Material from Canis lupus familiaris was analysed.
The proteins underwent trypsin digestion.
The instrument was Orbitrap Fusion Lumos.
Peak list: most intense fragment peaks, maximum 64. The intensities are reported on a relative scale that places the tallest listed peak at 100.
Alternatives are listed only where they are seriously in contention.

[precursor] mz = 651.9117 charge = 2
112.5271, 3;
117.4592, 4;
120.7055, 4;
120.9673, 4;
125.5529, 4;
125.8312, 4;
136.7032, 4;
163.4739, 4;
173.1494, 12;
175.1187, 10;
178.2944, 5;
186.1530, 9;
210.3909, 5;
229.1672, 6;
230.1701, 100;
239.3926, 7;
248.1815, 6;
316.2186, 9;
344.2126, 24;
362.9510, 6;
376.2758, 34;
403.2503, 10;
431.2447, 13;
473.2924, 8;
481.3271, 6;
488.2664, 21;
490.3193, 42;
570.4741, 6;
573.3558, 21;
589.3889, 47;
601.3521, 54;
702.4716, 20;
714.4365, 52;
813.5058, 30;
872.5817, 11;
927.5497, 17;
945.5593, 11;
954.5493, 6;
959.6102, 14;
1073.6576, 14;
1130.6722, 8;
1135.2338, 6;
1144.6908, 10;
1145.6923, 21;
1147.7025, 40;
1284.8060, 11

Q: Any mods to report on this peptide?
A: Yes, it carries a TMT 6/10/11-plex tag on the N-terminus and a TMT 6/10/11-plex tag on K8.

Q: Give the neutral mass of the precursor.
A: With 1.00728 as the proton mass, (m/z − 1.00728) × 2 = 1301.809 Da.

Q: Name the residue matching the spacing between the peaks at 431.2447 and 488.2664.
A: The step is 57.0217; glycine (G) has residue mass 57.0215 and matches it.

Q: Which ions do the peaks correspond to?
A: 230.17 (cleaved tag) | 601.35 (b4) | 714.44 (b5) | 589.39 (y3) | 490.32 (y2) | 376.28 (y1) | 813.51 (b6) | 344.21 (b1) | 573.36 (a4) | 488.27 (b3) | 702.47 (y4) | 927.55 (b7) | 959.61 (y7) | 431.24 (b2) | 872.58 (y6) | 403.25 (a2) | 316.22 (a1) | 473.29 (y2-NH3)

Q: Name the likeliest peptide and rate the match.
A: (+229.16)-NSGLIVNK(+229.16) (secure)

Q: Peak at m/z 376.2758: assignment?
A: The peak at m/z 376.2758 belongs to y1, i.e. the last residue (K), charge 1+.

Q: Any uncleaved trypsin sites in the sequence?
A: No missed cleavages.